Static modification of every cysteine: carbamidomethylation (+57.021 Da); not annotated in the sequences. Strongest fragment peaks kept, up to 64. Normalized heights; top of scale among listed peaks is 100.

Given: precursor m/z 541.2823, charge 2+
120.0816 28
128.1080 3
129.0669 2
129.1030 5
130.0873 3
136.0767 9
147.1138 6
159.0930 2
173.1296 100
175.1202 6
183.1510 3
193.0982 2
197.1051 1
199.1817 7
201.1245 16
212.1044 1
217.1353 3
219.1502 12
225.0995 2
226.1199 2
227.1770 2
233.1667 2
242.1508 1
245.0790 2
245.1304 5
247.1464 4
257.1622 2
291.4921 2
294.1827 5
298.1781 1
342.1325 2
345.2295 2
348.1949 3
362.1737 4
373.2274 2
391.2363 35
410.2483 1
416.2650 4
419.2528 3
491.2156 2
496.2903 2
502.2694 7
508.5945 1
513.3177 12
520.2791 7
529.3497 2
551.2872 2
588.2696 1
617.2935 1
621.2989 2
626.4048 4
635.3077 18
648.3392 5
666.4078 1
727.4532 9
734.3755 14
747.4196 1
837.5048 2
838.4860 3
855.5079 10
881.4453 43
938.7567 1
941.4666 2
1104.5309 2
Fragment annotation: {"173.1296": "a2", "881.4453": "y7", "391.2363": "y3", "120.0816": "Imm-F", "635.3077": "y5", "201.1245": "b2", "734.3755": "y6", "219.1502": "FV-CO internal", "502.2694": "y4-H2O", "520.2791": "y4", "147.1138": "y1", "129.1030": "y1-H2O", "245.1304": "PF internal", "294.1827": "y2", "362.1737": "FVD internal", "247.1464": "FV internal", "348.1949": "b3", "217.1353": "PF-CO internal", "130.0873": "y1-NH3", "342.1325": "DEP internal", "373.2274": "y3-H2O", "245.0790": "DE internal", "491.2156": "FVDE internal", "617.2935": "y5-H2O"}
Putative peptide: SIFVDEPFK
How sure: 99%
PTMs: none | Formula: C52H76N10O15 | Precursor error: +0.8 ppm | Backbone bonds with an ion: 7 of 8 | Precursor neutral mass: 1080.550 Da

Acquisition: Proteolysis: trypsin. Measured on Orbitrap Exploris 480 (HCD).